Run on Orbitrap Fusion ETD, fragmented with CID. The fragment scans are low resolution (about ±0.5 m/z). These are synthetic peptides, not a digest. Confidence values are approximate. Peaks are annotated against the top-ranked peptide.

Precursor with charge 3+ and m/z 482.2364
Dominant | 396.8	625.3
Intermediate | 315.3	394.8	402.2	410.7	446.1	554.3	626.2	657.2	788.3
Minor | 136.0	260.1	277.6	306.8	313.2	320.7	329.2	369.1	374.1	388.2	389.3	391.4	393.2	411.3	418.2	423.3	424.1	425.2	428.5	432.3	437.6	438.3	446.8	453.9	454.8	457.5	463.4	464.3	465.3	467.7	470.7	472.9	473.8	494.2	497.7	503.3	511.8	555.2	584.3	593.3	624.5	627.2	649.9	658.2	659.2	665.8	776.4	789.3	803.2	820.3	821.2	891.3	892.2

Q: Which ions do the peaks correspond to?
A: 423.3 y3+ +YLK, 554.3 y4+ +M, 277.6 y4++, 625.3 y5+ +A, 313.2 y5++, 788.3 y6+ +Y, 394.8 y6++, 494.2 b4+, 657.2 b5+ +Y, 329.2 b5++, 820.3 b6+ +Y, 410.7 b6++, 891.3 b7+ +A, 446.1 b7++, 511.8 b8++ +M, 593.3 b9++ +Y, 649.9 b10++ +L, 584.3 b9-H2O++, 437.6 b7-NH3++ or b7-H2O++, 136.0 Imm-Y, 424.1 y3+ 13C, 555.2 y4+ 13C, 626.2 y5+ 13C, 658.2 b5+ 13C, 789.3 y6+ 13C, 821.2 b6+ 13C, 892.2 b7+ 13C

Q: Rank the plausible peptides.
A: LHENYYAMYLK (prob. 99%)

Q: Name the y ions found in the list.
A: y3, y4, y5 and y6.

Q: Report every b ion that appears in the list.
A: b4, b5, b6, b7, b8, b9 and b10.

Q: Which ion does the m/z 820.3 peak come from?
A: The ion at m/z 820.3 is b6+, corresponding to the first 6 residues (LHENYY), charge 1+.